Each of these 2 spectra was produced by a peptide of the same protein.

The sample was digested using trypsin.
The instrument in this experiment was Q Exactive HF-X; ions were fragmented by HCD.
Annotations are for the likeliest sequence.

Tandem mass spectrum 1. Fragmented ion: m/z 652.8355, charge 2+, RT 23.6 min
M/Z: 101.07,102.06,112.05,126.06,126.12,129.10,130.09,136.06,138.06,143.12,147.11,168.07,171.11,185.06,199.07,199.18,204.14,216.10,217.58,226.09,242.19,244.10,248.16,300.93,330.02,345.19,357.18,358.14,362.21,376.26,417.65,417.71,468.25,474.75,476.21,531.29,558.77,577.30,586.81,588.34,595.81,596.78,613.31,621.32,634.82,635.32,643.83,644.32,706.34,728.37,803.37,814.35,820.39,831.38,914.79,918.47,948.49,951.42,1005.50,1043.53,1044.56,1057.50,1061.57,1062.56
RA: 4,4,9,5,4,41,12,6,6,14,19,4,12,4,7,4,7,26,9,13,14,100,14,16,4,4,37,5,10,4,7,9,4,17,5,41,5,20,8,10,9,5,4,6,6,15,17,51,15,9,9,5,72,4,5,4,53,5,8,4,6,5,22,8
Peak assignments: {"y1": 147.11, "y2": 248.16, "y3": 362.21, "y5": 577.30, "y6": 706.34, "y7": 820.39, "y8": 948.49, "y8^2": 474.75, "y9": 1061.57, "y9^2": 531.29, "y10^2": 595.81, "b2": 244.10, "b3": 357.18, "b6": 728.37, "b9": 1057.50, "y1-H2O": 129.10, "y1-NH3": 130.09, "y7-NH3": 803.37, "y10-H2O^2": 586.81, "b2-H2O": 226.09, "b4-NH3": 468.25, "a2": 216.10, "precursor-H2O^2": 643.83, "precursor-NH3^2": 644.32, "internal-LK": 242.19, "Q immonium": 101.07, "E immonium": 102.06}
Possible peptides: {"NELKNESQNTK": "99%"}

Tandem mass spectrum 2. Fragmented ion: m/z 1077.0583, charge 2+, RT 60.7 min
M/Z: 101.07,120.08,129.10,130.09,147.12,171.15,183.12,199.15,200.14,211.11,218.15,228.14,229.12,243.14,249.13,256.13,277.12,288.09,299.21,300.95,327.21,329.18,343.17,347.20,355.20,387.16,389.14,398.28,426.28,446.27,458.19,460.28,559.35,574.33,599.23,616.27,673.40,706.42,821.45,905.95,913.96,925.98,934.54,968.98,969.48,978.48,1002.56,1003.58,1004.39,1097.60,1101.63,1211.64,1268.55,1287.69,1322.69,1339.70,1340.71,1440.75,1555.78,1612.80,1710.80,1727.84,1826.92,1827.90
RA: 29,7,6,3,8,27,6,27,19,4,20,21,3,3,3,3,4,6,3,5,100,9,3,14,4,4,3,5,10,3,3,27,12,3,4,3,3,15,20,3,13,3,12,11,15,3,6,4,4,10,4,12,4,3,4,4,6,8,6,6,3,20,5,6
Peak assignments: {"y1": 147.12, "y2": 218.15, "y3": 347.20, "y4": 460.28, "y5": 559.35, "y6": 706.42, "y7": 821.45, "y8": 934.54, "y9": 1097.60, "y10": 1211.64, "y11": 1339.70, "y12": 1440.75, "y13": 1555.78, "y14": 1612.80, "y15": 1727.84, "y16": 1826.92, "y16^2": 913.96, "b2": 199.15, "b3": 327.21, "b4": 426.28, "y1-H2O": 129.10, "y1-NH3": 130.09, "y2-H2O": 200.14, "y3-H2O": 329.18, "y11-NH3": 1322.69, "y15-NH3": 1710.80, "y17-H2O^2": 968.98, "y17-NH3^2": 969.48, "a2": 171.15, "a3": 299.21, "a4": 398.28, "internal-VQ": 228.14, "internal-ID": 229.12, "internal-LE": 243.14, "internal-N[Deamidated]GD": 288.09, "internal-QVN[Deamidated]": 343.17, "internal-VN[Deamidated]GD": 387.16, "internal-N[Deamidated]GDT": 389.14, "Q immonium": 101.07, "F immonium": 120.08, "y11+i": 1340.71}
Possible peptides: {"VVQVN[Deamidated]GDTQNYIDFVLEAK": "99%"}

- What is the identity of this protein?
  Peptidoglycan DD-metalloendopeptidase family protein (RAK27_03145, A0AAW9JQR9, Carnobacterium maltaromaticum).

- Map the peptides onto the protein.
  NELKNESQNTK (42-52), VVQVNGDTQNYIDFVLEAK (110-128).

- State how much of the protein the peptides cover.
  The peptides cover 30 of the 422 residues, i.e. 7%.